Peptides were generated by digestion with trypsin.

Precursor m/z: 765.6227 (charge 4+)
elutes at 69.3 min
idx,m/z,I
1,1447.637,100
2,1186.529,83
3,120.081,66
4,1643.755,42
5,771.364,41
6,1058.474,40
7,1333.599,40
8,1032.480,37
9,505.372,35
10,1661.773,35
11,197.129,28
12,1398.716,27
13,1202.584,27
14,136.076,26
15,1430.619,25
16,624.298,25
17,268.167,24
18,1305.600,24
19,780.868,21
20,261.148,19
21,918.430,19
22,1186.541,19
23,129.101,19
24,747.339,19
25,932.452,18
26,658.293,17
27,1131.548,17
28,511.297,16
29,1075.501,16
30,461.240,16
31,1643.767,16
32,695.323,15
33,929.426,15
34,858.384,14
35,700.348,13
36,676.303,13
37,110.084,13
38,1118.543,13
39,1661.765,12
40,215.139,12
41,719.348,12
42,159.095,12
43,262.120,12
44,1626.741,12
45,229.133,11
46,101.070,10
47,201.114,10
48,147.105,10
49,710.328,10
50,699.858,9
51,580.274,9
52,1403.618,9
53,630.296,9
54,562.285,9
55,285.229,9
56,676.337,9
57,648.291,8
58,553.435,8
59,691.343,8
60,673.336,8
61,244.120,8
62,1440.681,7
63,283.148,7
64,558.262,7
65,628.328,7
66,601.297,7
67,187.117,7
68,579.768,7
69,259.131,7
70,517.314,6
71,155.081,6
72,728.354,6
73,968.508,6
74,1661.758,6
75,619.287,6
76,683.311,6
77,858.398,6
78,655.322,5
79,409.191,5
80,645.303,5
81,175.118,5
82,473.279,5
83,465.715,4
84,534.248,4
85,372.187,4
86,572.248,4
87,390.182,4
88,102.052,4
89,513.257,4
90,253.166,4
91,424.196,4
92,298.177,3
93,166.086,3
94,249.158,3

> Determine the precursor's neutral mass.
3058.462 Da, which is the difference m/z − 1.00728 multiplied by 4.

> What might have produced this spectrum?
PGAGFQHYAEQFNLTPVAVNFFYAENK
Confidence: 0.99

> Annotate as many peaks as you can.
101.07,immonium Q
120.08,immonium F
129.10,y1-H2O
136.08,immonium Y
155.08,b2
197.13,internal-PV
215.14,internal-LT
262.12,internal-FN
268.17,internal-PVA
298.18,internal-TPV
372.19,y3-H2O
461.24,y4
558.26,b6
572.25,internal-NFFY
624.30,y5
658.29,b12-H2O(2+)
691.34,y12-NH3(2+)
695.32,b7
699.86,y12(2+)
771.36,y6
780.87,b14(2+)
858.38,b8
918.43,y7
929.43,b9
1032.48,y8
1058.47,b10
1131.55,y9
1186.53,b11
1202.58,y10
1305.60,a12
1333.60,b12
1398.72,y12
1430.62,b13-NH3
1447.64,b13
1643.76,b15-H2O
1661.77,b15

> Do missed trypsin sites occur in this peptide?
Zero.

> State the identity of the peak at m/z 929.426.
The peak at m/z 929.426 comes from b9, that is, the first 9 residues (PGAGFQHYA), charge 1+.